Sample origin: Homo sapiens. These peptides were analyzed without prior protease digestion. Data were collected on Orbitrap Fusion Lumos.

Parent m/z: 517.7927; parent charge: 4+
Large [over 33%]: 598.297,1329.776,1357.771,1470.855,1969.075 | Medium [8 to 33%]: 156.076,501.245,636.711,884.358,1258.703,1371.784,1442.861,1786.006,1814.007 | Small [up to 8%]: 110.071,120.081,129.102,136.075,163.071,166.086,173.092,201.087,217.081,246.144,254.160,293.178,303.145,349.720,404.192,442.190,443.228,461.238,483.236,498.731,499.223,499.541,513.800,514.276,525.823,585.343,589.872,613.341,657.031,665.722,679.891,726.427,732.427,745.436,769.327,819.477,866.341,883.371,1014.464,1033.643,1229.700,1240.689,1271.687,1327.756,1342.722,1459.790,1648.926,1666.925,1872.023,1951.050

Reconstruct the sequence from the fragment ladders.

Precursor m/z = 517.7927, charge = 4+, neutral mass = 2067.142 Da.

y-ion ladder, read starting at the C-terminus, from H2O plus a proton (19.018):
y1 156.076: +137.058 = H
y2 303.145: +147.069 = F
y3 404.192: +101.047 = T
y4 501.245: +97.053 = P
y5 598.297: +97.052 = P
y(n) 1271.687: +673.390 = a gap of unknown composition
y(n) 1342.722: +71.035 = A
y(n) 1872.023: +529.301 = a gap of unknown composition
y(n) 1969.075: +97.052 = P
From the final y ion to the whole peptide (MH+): 99.07 = V

Start at 1.007 (a proton) and follow the b series from the N-terminus:
b(n) 613.341: +612.334 = a gap of unknown composition
b(n) 726.427: +113.086 = L/I
b(n) 1258.703: +532.276 = a gap of unknown composition
b(n) 1357.771: +99.068 = V
b(n) 1470.855: +113.084 = L/I

From b 613.341, y 1872.023 and the neutral mass: 416.21 = a gap of unknown composition
From b 1258.703, y 1271.687 and the neutral mass: 461.23 = a gap of unknown composition

These singly charged ions give only part of the sequence: VP[416.21 Da]LA[461.23 Da]VLPPTFH. L is written for L/I.

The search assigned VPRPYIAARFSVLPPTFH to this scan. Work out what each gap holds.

416.21 = RPY (calculated 416.217)
461.23 = ARFS (calculated 461.239)
Its calculated mass is 2067.142 Da, and the precursor gives 2067.142.

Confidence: firm, 99%
Peak assignments:
- 110.071: immonium H
- 120.081: immonium F
- 136.075: immonium Y
- 156.076: y1
- 254.160: internal PR
- 303.145: y2
- 404.192: y3
- 443.228: internal PPTF
- 483.236: y4-H2O
- 501.245: y4
- 514.276: internal PRPY
- 598.297: y5
- 613.341: b5
- 657.031: y17+++
- 726.427: b6
- 1240.689: b11-H2O
- 1258.703: b11
- 1271.687: y11
- 1329.776: a12
- 1342.722: y12
- 1357.771: b12
- 1442.861: a13
- 1470.855: b13
- 1872.023: y16
- 1951.050: y17-H2O
- 1969.075: y17